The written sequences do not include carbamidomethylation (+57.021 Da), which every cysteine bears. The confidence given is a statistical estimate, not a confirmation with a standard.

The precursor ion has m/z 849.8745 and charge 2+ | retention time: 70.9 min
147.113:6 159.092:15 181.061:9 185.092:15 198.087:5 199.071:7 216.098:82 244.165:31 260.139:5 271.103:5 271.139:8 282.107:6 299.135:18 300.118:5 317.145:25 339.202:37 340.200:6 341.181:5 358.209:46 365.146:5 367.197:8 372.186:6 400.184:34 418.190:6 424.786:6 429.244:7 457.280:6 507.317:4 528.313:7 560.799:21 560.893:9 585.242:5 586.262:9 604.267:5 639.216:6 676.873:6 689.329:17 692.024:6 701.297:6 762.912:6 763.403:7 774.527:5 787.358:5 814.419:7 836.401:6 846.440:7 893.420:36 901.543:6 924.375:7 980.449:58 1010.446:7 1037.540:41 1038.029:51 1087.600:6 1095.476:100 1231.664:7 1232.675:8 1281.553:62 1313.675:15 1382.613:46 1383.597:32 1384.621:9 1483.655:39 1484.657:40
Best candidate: SQTTWDSGFCAVN[+0.9840]PK
Estimated confidence: 0.99
Chemical formula: C73H107N19O26S
Mass error: -0.6 ppm
Explained intensity: 59%
Species: Homo sapiens
Neutral mass: 1697.734 Da
Identified fragments:
1095.476	y10
216.098	b2
1281.553	y11
980.449	y9
1382.613	y12
1484.657	y13 13C
1483.655	y13
893.420	y8
400.184	b4-18
244.165	y2
317.145	b3
299.135	b3-18
689.329	y6
159.092	W immonium
586.262	b5-18
199.071	b2-17
418.190	b4
147.113	y1
701.297	b6-18
836.401	y7
300.118	b3-17
341.181	y3-18
198.087	b2-18
604.267	b5

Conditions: Biological source: Homo sapiens. Experimental condition: strain: NB4; material: cells; medium: RPMI-1640; method: label-free nanoLC-MS/MS, Q Exactive, Top10 HCD. The fragments were produced by HCD.